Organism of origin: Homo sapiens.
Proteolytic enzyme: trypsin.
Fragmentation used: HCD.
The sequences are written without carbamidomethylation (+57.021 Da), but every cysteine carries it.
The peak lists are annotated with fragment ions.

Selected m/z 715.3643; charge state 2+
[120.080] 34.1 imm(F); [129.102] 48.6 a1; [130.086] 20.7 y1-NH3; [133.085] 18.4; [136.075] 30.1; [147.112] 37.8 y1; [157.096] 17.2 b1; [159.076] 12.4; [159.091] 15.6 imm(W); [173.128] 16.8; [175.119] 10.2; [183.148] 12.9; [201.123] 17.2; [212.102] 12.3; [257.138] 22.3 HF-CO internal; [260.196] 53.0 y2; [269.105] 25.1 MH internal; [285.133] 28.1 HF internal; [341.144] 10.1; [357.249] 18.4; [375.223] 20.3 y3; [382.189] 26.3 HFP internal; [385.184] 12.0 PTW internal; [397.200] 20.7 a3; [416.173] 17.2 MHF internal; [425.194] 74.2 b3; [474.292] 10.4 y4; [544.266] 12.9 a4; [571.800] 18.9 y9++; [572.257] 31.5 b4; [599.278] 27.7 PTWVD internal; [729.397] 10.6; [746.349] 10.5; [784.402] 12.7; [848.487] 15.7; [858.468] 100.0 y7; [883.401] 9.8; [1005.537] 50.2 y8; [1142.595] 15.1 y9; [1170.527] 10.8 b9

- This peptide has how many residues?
  The peptide is 11 residues long.

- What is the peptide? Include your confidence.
  [+43.0058]-IMHFPTWVDLK [99%]

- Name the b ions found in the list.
  b1, b3, b4 and b9.

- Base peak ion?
  The ion at m/z 858.468 is y7, corresponding to the last 7 residues (PTWVDLK), charge 1+.